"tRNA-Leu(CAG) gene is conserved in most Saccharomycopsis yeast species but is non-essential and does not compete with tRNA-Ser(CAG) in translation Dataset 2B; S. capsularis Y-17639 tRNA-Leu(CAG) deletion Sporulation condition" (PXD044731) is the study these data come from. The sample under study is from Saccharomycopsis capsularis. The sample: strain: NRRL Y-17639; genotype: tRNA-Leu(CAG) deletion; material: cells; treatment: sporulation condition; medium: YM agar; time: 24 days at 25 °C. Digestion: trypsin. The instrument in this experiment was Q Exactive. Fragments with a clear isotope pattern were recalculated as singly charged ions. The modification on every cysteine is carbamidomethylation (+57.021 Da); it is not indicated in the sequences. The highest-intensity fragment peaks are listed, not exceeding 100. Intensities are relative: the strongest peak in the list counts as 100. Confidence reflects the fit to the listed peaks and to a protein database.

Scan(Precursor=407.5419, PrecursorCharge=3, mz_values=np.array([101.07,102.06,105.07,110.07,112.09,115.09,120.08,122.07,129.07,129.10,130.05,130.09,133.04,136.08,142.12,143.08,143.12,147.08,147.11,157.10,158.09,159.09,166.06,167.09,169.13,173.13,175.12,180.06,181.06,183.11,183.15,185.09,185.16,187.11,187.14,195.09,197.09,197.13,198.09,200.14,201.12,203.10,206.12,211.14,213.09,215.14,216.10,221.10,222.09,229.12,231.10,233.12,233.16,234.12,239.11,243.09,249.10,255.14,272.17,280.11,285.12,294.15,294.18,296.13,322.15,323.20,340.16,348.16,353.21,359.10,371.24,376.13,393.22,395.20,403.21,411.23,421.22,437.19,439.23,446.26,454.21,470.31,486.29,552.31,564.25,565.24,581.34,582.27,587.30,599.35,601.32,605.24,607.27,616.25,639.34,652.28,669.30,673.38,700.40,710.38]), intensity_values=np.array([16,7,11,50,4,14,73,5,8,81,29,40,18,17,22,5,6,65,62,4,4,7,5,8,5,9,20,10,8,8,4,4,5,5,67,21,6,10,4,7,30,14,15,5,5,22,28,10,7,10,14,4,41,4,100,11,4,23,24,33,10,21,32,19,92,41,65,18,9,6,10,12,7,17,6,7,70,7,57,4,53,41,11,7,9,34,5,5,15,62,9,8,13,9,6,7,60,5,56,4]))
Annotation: 147.11 = y1 +K, 294.18 = y2 +F, 454.21 = y3 +C, 582.27 = y4 +Q, 669.30 = y5 +S, 239.11 = b2 +TH, 340.16 = b3 +T, 439.23 = b4 +V, 552.31 = b5 +I, 639.34 = b6 +S, 129.10 = y1-H2O, 130.09 = y1-NH3, 437.19 = y3-NH3, 565.24 = y4-NH3, 652.28 = y5-NH3, 221.10 = b2-H2O, 322.15 = b3-H2O, 421.22 = b4-H2O, 411.23 = a4, 376.13 = internal SQC, 101.07 = imm Q, 110.07 = imm H, 120.08 = imm F, 133.04 = imm C(cam)
Assignment: THTVISQCFK [high]
Modifications: only the fixed ones; Molecular formula: C53H85N15O16S; Calculated mass: 1219.6019 Da; Precursor mass error: +1.6 ppm; Share of listed intensity explained: 46%; Bond coverage: 8 of 9; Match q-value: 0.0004; Source protein: FACT complex subunit POB3 (DASC09_032720, A0AAV5QN35); Location: 333-342; Residues the ladder does not order: T1-H2